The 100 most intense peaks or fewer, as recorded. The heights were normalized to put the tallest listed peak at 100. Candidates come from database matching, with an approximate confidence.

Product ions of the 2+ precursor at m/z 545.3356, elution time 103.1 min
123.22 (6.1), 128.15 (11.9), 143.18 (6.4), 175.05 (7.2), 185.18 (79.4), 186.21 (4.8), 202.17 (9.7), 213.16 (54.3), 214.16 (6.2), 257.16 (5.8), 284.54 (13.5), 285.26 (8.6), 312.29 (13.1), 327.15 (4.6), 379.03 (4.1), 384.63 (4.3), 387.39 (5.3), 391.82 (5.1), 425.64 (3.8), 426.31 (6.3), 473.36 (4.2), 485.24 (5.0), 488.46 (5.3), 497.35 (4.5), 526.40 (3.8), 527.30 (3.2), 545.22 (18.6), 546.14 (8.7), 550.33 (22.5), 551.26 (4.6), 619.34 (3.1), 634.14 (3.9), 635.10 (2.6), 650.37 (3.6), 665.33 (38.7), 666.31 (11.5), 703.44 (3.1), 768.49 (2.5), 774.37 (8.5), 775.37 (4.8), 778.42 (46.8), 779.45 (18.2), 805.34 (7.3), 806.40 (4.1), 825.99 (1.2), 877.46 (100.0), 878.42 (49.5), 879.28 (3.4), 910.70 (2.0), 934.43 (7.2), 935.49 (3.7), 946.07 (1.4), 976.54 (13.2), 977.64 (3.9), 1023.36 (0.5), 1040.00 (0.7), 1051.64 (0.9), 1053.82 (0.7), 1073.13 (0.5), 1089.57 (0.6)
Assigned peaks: 175.05 y1; 387.39 y3; 550.33 y4; 665.33 y5; 778.42 y6; 877.46 y7; 976.54 y8; 213.16 b2; 312.29 b3; 703.44 b6; 185.18 a2; 774.37 a7; 551.26 y4 isotope; 666.31 y5 isotope; 779.45 y6 isotope; 878.42 y7 isotope; 977.64 y8 isotope
Call: LVVLDYVIR (confidence 99%)
Modified residues: none | Formula: C52H88N12O13 | Theoretical neutral mass: 1088.6594 Da | Precursor mass error: -2.5 ppm | Share of listed intensity explained: 70% | Bonds covered: 7 of 8 | Organism: Danio rerio | Residues the ladder does not order: V7-I8

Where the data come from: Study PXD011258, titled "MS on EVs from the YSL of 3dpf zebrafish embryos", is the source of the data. The material is from Danio rerio. Recorded for this sample: material: extracellular vesicles. Proteins were subjected to digestion with trypsin. These are HCD spectra acquired on LTQ Orbitrap. Fragment m/z values are accurate only to about 0.5.